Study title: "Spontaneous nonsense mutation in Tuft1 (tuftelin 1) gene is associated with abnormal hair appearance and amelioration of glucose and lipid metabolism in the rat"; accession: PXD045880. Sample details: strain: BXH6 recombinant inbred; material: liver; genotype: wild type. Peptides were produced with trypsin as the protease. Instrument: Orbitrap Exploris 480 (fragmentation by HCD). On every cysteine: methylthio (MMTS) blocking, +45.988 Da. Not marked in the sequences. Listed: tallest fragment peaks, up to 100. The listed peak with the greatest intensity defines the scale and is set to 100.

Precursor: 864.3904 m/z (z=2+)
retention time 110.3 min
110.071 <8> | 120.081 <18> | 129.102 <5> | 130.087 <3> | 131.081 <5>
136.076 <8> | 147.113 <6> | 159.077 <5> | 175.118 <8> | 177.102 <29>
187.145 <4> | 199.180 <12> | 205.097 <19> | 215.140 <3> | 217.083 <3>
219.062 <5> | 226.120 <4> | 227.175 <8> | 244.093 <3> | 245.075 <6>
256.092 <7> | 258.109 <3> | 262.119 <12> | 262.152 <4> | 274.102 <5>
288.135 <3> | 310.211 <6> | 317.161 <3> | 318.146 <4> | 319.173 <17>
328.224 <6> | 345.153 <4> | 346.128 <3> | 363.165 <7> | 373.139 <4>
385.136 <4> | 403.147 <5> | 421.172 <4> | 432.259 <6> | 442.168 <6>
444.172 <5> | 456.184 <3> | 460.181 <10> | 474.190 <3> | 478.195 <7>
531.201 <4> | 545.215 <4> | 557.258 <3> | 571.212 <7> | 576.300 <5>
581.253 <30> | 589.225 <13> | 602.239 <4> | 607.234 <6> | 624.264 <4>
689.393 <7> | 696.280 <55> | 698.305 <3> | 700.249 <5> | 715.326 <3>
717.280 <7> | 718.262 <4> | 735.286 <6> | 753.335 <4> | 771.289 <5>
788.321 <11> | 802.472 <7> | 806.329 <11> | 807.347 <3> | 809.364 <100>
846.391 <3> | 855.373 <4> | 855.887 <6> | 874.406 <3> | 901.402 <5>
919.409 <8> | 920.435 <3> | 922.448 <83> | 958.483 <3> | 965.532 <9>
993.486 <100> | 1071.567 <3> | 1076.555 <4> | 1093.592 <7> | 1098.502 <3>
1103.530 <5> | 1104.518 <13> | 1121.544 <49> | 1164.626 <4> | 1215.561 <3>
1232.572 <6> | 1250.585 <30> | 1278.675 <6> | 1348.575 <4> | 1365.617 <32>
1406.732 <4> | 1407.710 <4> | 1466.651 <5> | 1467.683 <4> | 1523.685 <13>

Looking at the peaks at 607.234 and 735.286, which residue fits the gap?
The match is glutamine (Q): gap 128.052, residue mass 128.059.

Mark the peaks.
y1 = 175.12, y2 = 262.15, y3 = 319.17, y4 = 432.26, y5 = 581.25, y6 = 696.28, y7 = 809.36, y8 = 922.45, y9 = 993.49, y10 = 1121.54, y11 = 1250.59, y12 = 1365.62, y14 = 1523.69, b2 = 205.10, b3 = 262.12, b4 = 363.17, b5 = 478.20, b6 = 607.23, b7 = 735.29, b8 = 806.33, b9 = 919.41, b14 = 1466.65, y10-H2O = 1103.53, y10-NH3 = 1104.52, y11-H2O = 1232.57, y12-NH3 = 1348.58, y14-H2O++ = 753.34, b4-H2O = 345.15, b5-H2O = 460.18, b6-H2O = 589.23, b7-H2O = 717.28, b7-NH3 = 718.26, b8-H2O = 788.32, b9-H2O = 901.40, a2 = 177.10, precursor-H2O++ = 855.37, precursor-NH3++ = 855.89, internal GT-CO = 131.08, internal GT = 159.08, internal II-CO = 199.18, internal TD = 217.08, internal II = 227.18, internal DE = 245.08, internal GTD-H2O = 256.09, internal EQ = 258.11, internal GTD = 274.10, internal GTDE = 403.15, internal FGTD = 421.17, internal DEQA = 444.17, Imm-F = 120.08

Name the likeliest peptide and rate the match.
1) GFGTDEQAIIDCLGSR 99%

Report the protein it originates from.
Annexin (Anxa11, F7FLB7), residues 316 to 331; the same sequence is also encoded elsewhere (other genes: 1).

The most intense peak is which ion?
That peak, m/z 993.486, is y9: the last 9 residues (AIIDCLGSR), charge 1+.

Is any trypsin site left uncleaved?
No missed sites.